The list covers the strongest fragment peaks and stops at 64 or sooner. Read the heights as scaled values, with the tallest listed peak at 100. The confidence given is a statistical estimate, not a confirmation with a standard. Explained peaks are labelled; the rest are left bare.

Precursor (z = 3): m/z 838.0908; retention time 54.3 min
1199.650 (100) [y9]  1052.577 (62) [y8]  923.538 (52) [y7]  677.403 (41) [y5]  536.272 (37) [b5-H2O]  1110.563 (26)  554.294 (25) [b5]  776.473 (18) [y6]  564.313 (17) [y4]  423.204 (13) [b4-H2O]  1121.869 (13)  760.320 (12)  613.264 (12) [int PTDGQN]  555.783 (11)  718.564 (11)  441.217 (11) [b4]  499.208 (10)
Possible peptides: {"NPQTIPTDGQNFFEFVLEFIR": "probable"}
Formula: C117H170N28O34
Calculated mass: 2511.2434 Da
Bonds covered: 8 of 20
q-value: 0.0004
Observed mass: 2511.251 Da

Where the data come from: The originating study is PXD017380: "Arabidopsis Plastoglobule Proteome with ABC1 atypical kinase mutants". The sample was obtained from Arabidopsis thaliana. The sample: strain: Col-0; time: 2.5 weeks growth; medium: soil, 16 hour photoperiod. Digestion of the proteins employed trypsin. The measurements were made on Q Exactive.